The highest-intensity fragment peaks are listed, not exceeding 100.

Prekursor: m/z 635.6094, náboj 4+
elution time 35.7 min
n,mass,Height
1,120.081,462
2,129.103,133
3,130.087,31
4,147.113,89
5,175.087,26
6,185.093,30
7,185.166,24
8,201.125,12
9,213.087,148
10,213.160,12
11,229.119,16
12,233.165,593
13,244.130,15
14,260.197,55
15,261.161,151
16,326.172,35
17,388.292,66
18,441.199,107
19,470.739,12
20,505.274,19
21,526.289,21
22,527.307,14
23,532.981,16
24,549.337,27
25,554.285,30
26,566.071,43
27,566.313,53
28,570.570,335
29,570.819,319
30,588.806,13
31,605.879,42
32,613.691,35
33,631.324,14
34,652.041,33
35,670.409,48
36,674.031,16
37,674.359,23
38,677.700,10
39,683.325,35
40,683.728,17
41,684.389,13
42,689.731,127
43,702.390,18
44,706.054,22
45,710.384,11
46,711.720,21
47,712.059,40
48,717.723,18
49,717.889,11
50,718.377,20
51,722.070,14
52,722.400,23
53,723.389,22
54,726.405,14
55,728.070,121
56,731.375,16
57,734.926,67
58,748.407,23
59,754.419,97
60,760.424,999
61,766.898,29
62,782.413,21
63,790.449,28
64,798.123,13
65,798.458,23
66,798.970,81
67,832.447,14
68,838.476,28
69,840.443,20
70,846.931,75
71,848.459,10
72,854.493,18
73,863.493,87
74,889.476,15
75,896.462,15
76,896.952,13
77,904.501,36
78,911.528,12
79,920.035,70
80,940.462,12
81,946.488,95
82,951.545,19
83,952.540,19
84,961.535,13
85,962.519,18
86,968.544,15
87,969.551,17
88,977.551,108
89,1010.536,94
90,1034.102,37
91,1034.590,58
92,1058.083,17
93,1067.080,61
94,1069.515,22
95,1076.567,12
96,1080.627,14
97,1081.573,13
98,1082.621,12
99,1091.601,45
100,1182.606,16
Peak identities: 120.081 = imm(F) | 129.103 = y1-H2O | 130.087 = y1-NH3 | 147.113 = y1 | 185.093 = int PD-CO | 185.166 = int VL-CO | 201.125 = int DI-CO | 213.087 = int PD | 213.160 = int VL | 229.119 = int DI | 233.165 = a2 | 244.130 = int DK | 260.197 = y2 | 261.161 = b2 | 326.172 = int LPD | 388.292 = y3 | 441.199 = int PDID | 532.981 = y13^3 | 549.337 = y9^2 | 554.285 = int PDIDL | 570.570 = y19^4 | 570.819 = y19^4 M+1 | 605.879 = y10^2 | 613.691 = y15^3 | 652.041 = y16^3 | 670.409 = y11^2 | 683.325 = int PDIDLE | 689.731 = y17^3 | 710.384 = int PREVLD | 726.405 = y12-NH3^2 | 728.070 = y18^3 | 734.926 = y12^2 | 760.424 = y19^3 | 790.449 = y13-NH3^2 | 798.123 = y20^3 | 798.458 = y20^3 M+1 | 798.970 = y13^2 | 848.459 = b14^2 | 854.493 = y14-H2O^2 | 863.493 = y14^2 | 911.528 = y15-NH3^2 | 920.035 = y15^2 | 962.519 = b16^2 | 968.544 = y16-H2O^2 | 977.551 = y16^2 | 1010.536 = b17-NH3^2 | 1034.102 = y17^2 | 1076.567 = b18^2 | 1080.627 = y9-NH3 | 1091.601 = y18^2 | 1182.606 = b10-H2O
Peptide call: FLPDIDLEKEEIPREVLDKIK
Match confidence: almost certain, 99%
Modified residues: none; Molecular formula: C116H191N27O36; Explained intensity: 80%; Backbone bonds with an ion: 17 of 20; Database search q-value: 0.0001; Protein match: CDC48 cell division cycle protein family member (MMP0176, Q6M0U2); Protein's organism: Methanococcus maripaludis

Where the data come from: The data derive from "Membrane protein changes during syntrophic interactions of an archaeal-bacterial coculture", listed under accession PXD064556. Species listed for the study: Nitratidesulfovibrio vulgaris str. Hildenborough and Methanococcus maripaludis S2. Sample conditions: treatment: monoculture; material: whole cells; medium: CCMA medium, anaerobic, 37 °C; time: stationary phase. The protease here was trypsin. MS instrument: Orbitrap Exploris 480 | fragmentation: HCD.